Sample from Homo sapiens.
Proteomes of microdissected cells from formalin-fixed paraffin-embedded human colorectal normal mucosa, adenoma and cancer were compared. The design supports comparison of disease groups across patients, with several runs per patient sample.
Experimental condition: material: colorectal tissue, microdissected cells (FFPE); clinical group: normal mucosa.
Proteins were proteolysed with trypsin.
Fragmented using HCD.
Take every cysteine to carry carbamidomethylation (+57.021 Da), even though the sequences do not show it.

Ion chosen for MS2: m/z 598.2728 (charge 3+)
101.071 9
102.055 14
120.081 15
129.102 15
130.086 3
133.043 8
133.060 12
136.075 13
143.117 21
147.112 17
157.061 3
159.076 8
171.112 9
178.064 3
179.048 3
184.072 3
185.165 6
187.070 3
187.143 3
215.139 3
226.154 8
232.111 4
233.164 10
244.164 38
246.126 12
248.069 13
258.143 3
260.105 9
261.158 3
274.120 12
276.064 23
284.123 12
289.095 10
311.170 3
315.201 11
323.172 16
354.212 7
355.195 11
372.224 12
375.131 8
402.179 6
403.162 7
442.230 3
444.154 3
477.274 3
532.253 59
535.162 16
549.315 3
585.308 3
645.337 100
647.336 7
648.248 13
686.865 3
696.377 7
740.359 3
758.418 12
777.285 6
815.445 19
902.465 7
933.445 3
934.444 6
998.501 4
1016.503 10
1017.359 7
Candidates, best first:
1. N[+0.9840]CVCLEGGSGIICQPK 99%
Modified residues: deamidation on N1
Calculated mass: 1791.7954 Da
Precursor error: +0.7 ppm
Backbone bonds with an ion: 13 of 15
From protein: Mucin-2 (MUC2, Q02817)
Measured neutral mass: 1791.797 Da
Order not fixed by the main ion series: N1-C2
Interpreted peaks: 645.337 y5 | 532.253 y4 | 244.164 y2 | 276.064 b2 | 143.117 internal-GI-CO | 815.445 y7 | 147.112 y1 | 323.172 y5 2+ | 535.162 b4 | 129.102 y1-H2O | 102.055 imm(E) | 248.069 a2 | 648.248 b5 | 246.126 internal-CL-CO | 274.120 internal-CL | 372.224 y3 | 758.418 y6 | 355.195 y3-NH3 | 289.095 internal-CQ | 171.112 internal-GI | 101.071 imm(Q) | 260.105 internal-CV | 226.154 y2-H2O | 375.131 b3 | 133.043 imm(C(cam)) | 159.076 internal-EG-CO | 354.212 y3-H2O | 403.162 internal-CLE | 902.465 y8 | 777.285 b6 | 402.179 internal-ICQ | 232.111 internal-CV-CO | 998.501 y10-H2O | 258.143 internal-SGI | 187.070 internal-EG | 130.086 y1-NH3